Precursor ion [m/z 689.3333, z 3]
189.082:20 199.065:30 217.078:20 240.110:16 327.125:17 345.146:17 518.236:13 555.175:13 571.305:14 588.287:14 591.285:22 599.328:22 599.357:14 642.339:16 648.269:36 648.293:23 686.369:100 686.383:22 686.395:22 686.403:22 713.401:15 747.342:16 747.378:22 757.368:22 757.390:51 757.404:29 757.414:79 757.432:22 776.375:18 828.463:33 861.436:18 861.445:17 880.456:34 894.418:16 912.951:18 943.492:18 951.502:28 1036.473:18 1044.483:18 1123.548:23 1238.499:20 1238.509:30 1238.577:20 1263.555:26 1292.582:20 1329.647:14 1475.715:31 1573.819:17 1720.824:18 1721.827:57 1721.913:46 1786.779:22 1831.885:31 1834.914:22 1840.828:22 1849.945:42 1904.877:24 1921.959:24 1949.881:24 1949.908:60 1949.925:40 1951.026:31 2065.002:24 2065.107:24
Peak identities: 599.328 [y5], 686.369 [y6], 757.404 [y7], 828.463 [y8], 943.492 [y9], 1475.715 [y13], 1721.827 [y15], 861.436 [y15++], 1849.945 [y16], 1951.026 [y17], 217.078 [b2], 345.146 [b3], 591.285 [b5], 747.378 [b6], 894.418 [b7], 1123.548 [b9], 1238.577 [b10], 1720.824 [b15], 1831.885 [y16-H2O], 199.065 [b2-H2O], 327.125 [b3-H2O], 1292.582 [b11-NH3], 189.082 [a2]
Peptide call: DTQFVRFDNDAASPRMVP (prob. 99%)
Molecular formula: C89H136N26O29S
Explained intensity: 39%
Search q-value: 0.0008
Protein's organism: Homo sapiens
Neutral mass: 2064.978 Da
Residues whose order the peaks leave open: F4-V5, D8-N9, P14-R15, M16-P18

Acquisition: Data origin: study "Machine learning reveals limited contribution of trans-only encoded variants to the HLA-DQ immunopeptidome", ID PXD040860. The sample derives from Homo sapiens. Note that the peptides were measured with no protease digestion. Recorded on TripleTOF 5600.